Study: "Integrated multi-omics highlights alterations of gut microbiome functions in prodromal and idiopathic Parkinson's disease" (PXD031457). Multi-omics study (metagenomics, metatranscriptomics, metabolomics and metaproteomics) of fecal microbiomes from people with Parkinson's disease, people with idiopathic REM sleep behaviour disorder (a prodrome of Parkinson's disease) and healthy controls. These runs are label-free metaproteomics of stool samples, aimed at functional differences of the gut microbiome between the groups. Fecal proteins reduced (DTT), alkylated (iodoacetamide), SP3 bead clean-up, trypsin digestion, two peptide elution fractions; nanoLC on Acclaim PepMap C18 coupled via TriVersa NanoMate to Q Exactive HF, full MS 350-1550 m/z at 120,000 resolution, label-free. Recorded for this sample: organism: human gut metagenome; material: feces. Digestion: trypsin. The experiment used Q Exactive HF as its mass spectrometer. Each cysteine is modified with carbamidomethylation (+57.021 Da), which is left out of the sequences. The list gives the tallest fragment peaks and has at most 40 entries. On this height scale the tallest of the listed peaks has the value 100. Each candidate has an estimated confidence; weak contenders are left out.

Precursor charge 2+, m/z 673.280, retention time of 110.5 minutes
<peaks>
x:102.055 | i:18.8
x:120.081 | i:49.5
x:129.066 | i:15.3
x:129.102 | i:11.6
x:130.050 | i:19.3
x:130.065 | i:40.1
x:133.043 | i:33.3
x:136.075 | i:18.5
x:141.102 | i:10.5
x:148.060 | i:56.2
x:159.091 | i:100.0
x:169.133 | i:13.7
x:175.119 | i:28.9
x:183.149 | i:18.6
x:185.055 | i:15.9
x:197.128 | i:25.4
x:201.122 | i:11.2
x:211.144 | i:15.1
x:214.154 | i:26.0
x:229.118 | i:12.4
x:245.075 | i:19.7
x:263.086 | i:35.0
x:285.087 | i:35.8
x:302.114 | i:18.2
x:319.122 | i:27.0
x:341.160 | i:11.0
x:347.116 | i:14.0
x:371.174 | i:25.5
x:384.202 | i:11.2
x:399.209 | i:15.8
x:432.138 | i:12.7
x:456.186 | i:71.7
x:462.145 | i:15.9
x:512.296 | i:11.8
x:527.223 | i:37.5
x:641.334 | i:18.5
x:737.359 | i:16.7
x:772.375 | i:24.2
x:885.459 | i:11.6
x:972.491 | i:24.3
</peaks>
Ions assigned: y1+ +E (148.060), y2+ +D (263.086), b5+ (527.223), b7+ +PL (737.359), y1-H2O+ (130.050), y2-H2O+ (245.075), a2+ (141.102), internal PGW (341.160), internal PLC (371.174), internal PGWD (456.186), internal CWD (462.145), E immonium (102.055), C(cam) immonium (133.043), W immonium (159.091)
Peptide candidates:
1. APGWDPLCWDE (confidence 85%)
2. none of these (confidence 15%)
Neutral mass: 1344.545 Da
Specificity: one end was not made by the enzyme